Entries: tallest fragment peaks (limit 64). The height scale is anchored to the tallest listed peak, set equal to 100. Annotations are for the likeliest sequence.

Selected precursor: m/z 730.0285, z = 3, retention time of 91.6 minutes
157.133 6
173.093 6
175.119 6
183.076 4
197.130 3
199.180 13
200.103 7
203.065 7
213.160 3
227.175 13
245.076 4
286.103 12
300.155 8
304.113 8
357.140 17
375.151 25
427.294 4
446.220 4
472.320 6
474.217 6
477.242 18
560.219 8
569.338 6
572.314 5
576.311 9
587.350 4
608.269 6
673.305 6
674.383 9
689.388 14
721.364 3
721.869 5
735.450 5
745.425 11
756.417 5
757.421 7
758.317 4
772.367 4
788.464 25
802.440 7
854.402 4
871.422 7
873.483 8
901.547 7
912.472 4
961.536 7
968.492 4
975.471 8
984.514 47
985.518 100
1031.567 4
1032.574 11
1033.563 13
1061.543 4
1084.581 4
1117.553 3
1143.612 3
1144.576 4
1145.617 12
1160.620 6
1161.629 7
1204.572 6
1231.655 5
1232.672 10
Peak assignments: 157.133 -> a2, 175.119 -> y1, 472.320 -> y4, 569.338 -> y5-H2O, 587.350 -> y5, 674.383 -> y6, 758.317 -> b7, 802.440 -> y7, 854.402 -> b8-NH3, 871.422 -> b8, 873.483 -> y8, 984.514 -> b9, 1117.553 -> y10, 1204.572 -> y11
Rank 1: IAQNESDLISDEAQSDLALR (very high)
PTMs: none | Formula: C90H150N26O37 | Monoisotopic mass: 2187.0655 Da | Order not fixed by the main ion series: I1-D7, D11-E12, L17-L19
Likely co-fragmented peptide: SDIDEIVLVGGSTR (2+), giving 203.065 -> b2, 477.242 -> y5, 560.219 -> b5, 576.311 -> y6, 673.305 -> b6, 772.367 -> b7, 788.464 -> y8, 901.547 -> y9, 1145.617 -> y11

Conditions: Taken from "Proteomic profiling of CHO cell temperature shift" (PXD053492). Organism(s): Cricetulus griseus. Sample conditions: strain: CHO-K1 (monoclonal antibody producing); material: cells; medium: SFM-II; treatment: temperature shift to 31 °C. The protease here was trypsin. Fragmentation by HCD; spectra measured on Orbitrap Eclipse.